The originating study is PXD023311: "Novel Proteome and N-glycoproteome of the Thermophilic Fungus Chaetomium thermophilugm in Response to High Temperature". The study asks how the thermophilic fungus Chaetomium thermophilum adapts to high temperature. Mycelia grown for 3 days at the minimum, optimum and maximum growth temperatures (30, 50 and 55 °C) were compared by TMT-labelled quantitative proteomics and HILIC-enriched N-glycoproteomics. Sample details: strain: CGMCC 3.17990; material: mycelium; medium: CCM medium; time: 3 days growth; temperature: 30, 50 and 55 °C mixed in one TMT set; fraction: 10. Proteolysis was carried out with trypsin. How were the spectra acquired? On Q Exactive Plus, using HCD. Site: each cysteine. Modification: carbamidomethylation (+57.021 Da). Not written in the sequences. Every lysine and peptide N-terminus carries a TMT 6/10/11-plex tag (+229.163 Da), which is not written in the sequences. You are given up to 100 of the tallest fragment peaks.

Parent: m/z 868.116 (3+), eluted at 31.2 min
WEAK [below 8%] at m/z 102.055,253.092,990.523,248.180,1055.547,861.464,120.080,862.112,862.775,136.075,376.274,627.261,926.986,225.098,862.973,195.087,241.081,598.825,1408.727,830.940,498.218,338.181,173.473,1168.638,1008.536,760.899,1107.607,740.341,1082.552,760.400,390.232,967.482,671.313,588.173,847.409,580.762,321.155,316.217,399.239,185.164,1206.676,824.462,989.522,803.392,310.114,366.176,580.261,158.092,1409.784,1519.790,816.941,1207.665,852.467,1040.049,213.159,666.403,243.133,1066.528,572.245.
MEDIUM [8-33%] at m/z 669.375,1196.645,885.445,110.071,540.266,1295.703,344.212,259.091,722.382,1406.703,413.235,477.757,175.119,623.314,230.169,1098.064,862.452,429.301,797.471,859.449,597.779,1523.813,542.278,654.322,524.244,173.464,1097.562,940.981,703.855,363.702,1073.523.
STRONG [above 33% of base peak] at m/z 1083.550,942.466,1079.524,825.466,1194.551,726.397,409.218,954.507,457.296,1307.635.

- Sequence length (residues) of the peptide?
  Number of residues: 21.

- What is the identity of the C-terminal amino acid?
  Arginine (R).

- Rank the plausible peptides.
  NLPDGVEEIVIDHGYVVDAYR
Confidence in the match: 0.99

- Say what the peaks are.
  102.055 (Imm-E); 110.071 (Imm-H); 136.075 (Imm-Y); 158.092 (y1-NH3); 175.119 (y1); 185.164 (int(IV-CO)); 195.087 (int(HG)); 213.159 (int(IV)); 225.098 (int(DH-CO)); 230.169 (tag ion); 241.081 (int(EE-H2O)); 243.133 (int(EI)); 253.092 (int(DH)); 259.091 (int(EE)); 310.114 (int(DHG)); 316.217 (a1); 321.155 (y2-NH3); 338.181 (y2); 344.212 (b1); 366.176 (int(IDH)); 409.218 (y3); 429.301 (a2); 457.296 (b2); 498.218 (int(PDGVE)); 524.244 (y4); 540.266 (y9^2); 597.779 (y10^2); 623.314 (y5); 627.261 (int(PDGVEE)); 654.322 (y11^2); 669.375 (b4); 703.855 (y12^2); 722.382 (y6); 726.397 (b5); 760.400 (y13^2); 760.899 (y13^2 isotope); 797.471 (a6); 825.466 (b6); 830.940 (b13^2); 859.449 (b14^2); 862.112 (precursor-H2O^3); 862.452 (precursor-H2O^3 isotope); 885.445 (y7); 940.981 (b15^2); 942.466 (y8); 954.507 (b7); 967.482 (y17^2); 990.523 (b16^2); 1040.049 (b17^2); 1055.547 (a8); 1066.528 (b8-NH3); 1073.523 (y19^2); 1079.524 (y9); 1083.550 (b8); 1097.562 (b18^2); 1098.064 (b18^2 isotope); 1194.551 (y10); 1295.703 (b10); 1307.635 (y11); 1406.703 (y12); 1519.790 (y13); 1523.813 (b12)

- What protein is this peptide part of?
  DM2 domain-containing protein (CTHT_0007300, G0RYN3, Chaetomium thermophilum), residues 76 to 96.

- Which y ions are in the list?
  y1, y2, y3, y4, y5, y6, y7, y8, y9, y10, y11, y12, y13, y17 and y19.